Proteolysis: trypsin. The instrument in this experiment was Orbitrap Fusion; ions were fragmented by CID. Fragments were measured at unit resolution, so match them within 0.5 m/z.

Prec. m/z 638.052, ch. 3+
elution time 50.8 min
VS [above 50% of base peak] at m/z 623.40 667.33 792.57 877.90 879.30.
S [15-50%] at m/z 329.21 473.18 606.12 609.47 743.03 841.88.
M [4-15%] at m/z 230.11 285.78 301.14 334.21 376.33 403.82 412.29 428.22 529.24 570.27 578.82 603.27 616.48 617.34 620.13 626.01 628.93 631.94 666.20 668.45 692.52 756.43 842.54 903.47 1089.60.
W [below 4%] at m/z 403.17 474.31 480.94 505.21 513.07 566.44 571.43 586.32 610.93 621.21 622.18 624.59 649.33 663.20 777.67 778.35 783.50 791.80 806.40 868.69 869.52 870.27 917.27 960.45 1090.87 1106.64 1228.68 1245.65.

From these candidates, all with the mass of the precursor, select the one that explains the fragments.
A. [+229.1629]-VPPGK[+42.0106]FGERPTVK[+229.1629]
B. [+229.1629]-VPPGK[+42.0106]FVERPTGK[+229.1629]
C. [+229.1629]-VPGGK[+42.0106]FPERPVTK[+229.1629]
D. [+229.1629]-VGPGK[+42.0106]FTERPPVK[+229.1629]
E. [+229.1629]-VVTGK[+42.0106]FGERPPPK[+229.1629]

E.

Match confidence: confident, 99%
Ion assignments:
ion	m/z
y3^2	285.78
a1	301.14
b1	329.21
y4^2	334.21
y1	376.33
y5^2	412.29
b2	428.22
y2	473.18
y2+i	474.31
y7^2	505.21
b3	529.24
y3	570.27
y3+i	571.43
y8^2	578.82
b4	586.32
b9^2	623.40
y4-H2O	649.33
y4	667.33
y4+i	668.45
y10^2	692.52
y11^2	743.03
b5	756.43
y12^2	792.57
y5-NH3	806.40
b6	903.47
b7	960.45
b8	1089.60
b9	1245.65